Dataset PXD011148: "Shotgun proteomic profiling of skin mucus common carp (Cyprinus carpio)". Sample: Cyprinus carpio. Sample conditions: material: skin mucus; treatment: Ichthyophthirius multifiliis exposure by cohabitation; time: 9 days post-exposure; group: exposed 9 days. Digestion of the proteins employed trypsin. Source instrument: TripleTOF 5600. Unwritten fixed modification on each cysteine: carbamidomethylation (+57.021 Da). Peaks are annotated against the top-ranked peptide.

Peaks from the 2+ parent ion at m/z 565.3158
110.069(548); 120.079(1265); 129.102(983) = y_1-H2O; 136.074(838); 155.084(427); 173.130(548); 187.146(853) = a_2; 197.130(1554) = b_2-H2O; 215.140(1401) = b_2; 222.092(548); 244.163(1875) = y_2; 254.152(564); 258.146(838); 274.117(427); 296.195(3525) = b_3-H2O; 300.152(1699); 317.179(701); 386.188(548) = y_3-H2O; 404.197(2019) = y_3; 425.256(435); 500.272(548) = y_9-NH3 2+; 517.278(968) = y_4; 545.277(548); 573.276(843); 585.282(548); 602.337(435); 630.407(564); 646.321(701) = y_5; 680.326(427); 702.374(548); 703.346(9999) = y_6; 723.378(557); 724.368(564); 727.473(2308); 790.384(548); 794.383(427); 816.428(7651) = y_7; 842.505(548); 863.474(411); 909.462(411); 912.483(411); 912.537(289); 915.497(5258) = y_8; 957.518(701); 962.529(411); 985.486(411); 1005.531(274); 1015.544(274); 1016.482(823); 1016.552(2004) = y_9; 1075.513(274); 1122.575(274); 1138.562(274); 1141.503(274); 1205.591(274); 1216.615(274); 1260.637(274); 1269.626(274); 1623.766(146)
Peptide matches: {"ITVIGEICPK": "very high"}
Mods: only the fixed ones | Matched intensity: 62% | Bond coverage: 8 of 9 | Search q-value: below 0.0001 | Precursor neutral mass: 1128.617 Da | Order taken from the database: P9-K10